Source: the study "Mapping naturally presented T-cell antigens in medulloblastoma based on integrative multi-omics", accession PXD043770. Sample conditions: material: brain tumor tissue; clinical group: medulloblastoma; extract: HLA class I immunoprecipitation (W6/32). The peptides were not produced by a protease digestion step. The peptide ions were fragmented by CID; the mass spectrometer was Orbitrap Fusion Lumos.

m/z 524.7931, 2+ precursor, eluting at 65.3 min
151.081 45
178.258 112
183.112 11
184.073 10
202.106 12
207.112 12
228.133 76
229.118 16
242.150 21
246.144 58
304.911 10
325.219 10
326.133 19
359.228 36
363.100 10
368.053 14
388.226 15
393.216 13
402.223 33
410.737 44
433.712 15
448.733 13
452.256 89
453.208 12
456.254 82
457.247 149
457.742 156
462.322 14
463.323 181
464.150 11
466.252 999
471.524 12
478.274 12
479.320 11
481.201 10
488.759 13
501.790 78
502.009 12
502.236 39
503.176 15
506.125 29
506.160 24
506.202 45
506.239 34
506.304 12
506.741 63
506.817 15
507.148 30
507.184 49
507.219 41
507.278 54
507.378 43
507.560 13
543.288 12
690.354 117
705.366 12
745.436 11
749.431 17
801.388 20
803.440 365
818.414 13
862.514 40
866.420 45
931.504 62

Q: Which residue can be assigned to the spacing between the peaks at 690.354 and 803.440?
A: The step is 113.086; leucine or isoleucine (L/I) has residue mass 113.084 and matches it.

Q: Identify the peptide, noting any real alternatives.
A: GELRSFLQV (confidence 99%)

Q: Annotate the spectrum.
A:
* 246.144 = y2+ +QV
* 359.228 = y3+ +L
* 749.431 = y6+ +RSF
* 862.514 = y7+ +L
* 456.254 = b4+
* 543.288 = b5+ +S
* 690.354 = b6+ +F
* 803.440 = b7+ +L
* 402.223 = b7++
* 931.504 = b8+ +Q
* 466.252 = b8++
* 228.133 = y2-H2O+
* 229.118 = y2-NH3+
* 393.216 = b7-H2O++
* 457.247 = b8-H2O++
* 457.742 = b8-NH3++
* 242.150 = internal LQ

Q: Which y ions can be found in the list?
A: y2, y3, y6 and y7.

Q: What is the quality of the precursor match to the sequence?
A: Against the calculated m/z of 524.7929, the error is +0.3 ppm.

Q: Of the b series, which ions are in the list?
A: b4, b5, b6, b7 and b8.

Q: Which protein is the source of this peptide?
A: Focal adhesion kinase 1 (PTK2, Q05397), residues 505 to 513.